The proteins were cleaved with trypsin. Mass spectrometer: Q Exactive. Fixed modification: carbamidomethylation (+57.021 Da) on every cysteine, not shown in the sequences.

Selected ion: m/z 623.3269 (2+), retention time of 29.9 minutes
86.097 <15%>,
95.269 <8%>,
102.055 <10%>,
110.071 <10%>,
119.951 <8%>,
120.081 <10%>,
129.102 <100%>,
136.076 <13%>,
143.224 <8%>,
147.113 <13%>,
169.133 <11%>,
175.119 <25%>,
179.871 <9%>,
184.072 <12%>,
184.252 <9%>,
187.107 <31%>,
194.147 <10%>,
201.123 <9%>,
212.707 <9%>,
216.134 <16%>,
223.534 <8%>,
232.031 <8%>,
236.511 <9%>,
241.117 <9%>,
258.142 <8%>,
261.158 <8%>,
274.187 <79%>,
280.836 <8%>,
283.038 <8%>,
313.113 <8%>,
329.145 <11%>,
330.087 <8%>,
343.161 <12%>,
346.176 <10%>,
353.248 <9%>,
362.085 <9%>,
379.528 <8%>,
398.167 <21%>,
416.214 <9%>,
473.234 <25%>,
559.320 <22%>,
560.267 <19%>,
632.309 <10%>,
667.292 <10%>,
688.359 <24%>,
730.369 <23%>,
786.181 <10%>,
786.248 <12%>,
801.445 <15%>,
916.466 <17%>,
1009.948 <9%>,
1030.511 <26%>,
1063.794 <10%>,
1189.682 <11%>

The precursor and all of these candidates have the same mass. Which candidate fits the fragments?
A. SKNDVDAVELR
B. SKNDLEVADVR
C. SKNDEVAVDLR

B, i.e. SKNDLEVADVR. How many b and y ions match? 5 for A, 8 for B and 5 for C.

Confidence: confident, 99%
Matched peaks:
mz,ion
175.119,y1
274.187,y2
559.320,y5
688.359,y6
801.445,y7
916.466,y8
1030.511,y9
216.134,b2
343.161,NDL internal
86.097,immonium L/I
102.055,immonium E